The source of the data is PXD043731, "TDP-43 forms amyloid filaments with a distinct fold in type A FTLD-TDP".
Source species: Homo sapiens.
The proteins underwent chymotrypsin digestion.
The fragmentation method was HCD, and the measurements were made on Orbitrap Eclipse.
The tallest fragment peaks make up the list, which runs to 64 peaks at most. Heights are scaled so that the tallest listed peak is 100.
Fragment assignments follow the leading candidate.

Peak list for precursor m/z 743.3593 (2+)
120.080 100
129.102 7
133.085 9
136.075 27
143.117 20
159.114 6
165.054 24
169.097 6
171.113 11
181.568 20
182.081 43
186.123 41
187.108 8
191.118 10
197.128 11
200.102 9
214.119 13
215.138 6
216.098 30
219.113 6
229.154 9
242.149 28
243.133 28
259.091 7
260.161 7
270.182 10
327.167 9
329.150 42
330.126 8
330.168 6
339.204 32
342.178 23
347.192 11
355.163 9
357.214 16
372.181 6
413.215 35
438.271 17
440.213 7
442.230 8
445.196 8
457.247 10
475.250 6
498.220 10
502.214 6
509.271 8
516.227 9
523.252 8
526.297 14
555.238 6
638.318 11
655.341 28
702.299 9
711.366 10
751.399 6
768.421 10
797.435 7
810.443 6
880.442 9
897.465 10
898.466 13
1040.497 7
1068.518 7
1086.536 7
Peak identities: 182.081 y(1); 329.150 y(2); 171.113 b(2); 270.182 b(3); 357.214 b(4); 1086.536 b(11); 339.204 b(4)-H2O; 438.271 b(5)-H2O; 711.366 b(8)-H2O; 810.443 b(9)-H2O; 1068.518 b(11)-H2O; 143.117 a(2); 445.196 int ESVE; 120.080 immonium F; 136.075 immonium Y
Best match: GLVSVGESVEEAFY
Estimated confidence: 90%
Precursor error: +0.4 ppm; Cleavages seen: 6 of 13; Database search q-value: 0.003; Protein: Alpha-adducin (ADD1, P35611); Organism: Homo sapiens; Measured neutral mass: 1484.704 Da